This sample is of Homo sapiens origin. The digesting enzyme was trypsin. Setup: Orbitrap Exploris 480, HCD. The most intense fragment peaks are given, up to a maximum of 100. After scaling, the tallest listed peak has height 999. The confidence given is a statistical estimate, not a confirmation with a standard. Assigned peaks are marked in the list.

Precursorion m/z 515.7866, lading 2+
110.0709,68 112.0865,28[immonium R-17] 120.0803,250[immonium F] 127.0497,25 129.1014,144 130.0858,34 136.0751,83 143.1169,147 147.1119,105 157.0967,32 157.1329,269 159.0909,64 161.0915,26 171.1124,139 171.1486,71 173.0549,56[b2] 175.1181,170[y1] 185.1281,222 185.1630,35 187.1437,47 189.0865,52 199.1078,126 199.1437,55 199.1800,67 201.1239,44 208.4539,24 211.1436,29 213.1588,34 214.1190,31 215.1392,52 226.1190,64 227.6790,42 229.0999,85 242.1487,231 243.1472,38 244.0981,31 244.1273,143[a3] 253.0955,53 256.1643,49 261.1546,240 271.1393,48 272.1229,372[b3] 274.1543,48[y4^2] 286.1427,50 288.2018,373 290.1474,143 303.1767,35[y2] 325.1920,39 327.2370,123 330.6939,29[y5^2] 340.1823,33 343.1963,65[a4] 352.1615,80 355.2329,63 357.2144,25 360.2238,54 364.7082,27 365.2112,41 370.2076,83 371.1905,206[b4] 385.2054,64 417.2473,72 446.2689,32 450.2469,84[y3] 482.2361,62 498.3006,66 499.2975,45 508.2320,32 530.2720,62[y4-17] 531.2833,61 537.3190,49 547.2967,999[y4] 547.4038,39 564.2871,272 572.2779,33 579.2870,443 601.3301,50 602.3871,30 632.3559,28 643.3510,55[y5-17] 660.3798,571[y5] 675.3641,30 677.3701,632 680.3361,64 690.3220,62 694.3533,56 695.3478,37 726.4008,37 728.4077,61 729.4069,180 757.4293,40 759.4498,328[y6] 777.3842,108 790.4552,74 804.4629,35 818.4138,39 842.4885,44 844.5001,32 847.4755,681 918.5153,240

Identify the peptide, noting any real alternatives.
- GDVVLPFQR (confidence 99%)

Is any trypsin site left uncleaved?
Zero missed sites.

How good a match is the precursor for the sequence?
theoretical_mz=515.7876; error=-2.0 ppm.